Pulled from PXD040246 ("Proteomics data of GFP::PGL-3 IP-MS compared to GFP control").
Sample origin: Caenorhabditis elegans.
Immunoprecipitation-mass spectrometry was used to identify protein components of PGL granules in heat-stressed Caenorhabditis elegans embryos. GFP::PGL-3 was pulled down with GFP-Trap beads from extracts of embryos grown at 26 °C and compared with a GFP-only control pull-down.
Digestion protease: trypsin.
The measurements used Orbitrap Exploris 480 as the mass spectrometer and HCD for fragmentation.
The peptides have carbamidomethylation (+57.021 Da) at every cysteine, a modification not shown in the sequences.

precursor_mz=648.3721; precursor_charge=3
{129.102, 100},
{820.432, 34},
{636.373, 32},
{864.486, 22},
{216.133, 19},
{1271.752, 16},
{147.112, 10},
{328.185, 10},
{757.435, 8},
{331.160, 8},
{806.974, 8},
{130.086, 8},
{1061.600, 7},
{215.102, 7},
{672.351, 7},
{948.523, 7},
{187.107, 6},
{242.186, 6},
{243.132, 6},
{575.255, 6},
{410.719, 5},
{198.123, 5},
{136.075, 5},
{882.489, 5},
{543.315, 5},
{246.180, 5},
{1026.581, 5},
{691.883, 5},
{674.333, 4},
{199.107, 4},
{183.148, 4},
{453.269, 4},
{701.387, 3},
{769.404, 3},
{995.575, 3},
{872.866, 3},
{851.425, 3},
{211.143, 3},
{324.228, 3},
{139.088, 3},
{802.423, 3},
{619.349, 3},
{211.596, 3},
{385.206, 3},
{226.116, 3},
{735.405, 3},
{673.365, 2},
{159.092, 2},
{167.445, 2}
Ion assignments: y1-H2O at 129.102, y1-NH3 at 130.086, Imm-Y at 136.075, y1 at 147.112, Imm-W at 159.092, internal PI-CO at 183.148, internal DV-CO at 187.107, b2-H2O at 198.123, b2-NH3 at 199.107, internal PI at 211.143, internal DV at 215.102, b2 at 216.133, internal PQ at 226.116, internal LK at 242.186, internal IE at 243.132, y2 at 246.180, internal PIL at 324.228, internal DVI at 328.185, b3 at 331.160, b7^2 at 385.206, y6^2 at 410.719, internal IEPI at 453.269, b5 at 543.315, internal PQWY at 575.255, y10^2 at 636.373, b6 at 672.351, y12^2 at 757.435, b7 at 769.404, y13^2 at 806.974, y6 at 820.432, y14^2 at 864.486, b8 at 882.489, y7 at 948.523, b9 at 995.575, y8 at 1061.600, y10 at 1271.752
Sequence: SKDVIEPILKPQWYVK - near certain, 99%
Modifications: none
Molecular formula: C93H147N21O24
Error: +0.9 ppm
Intensity explained: 90%
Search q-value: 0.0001
Protein: Valine--tRNA ligase (glp-4, Q9U1Q4)
Species: Caenorhabditis elegans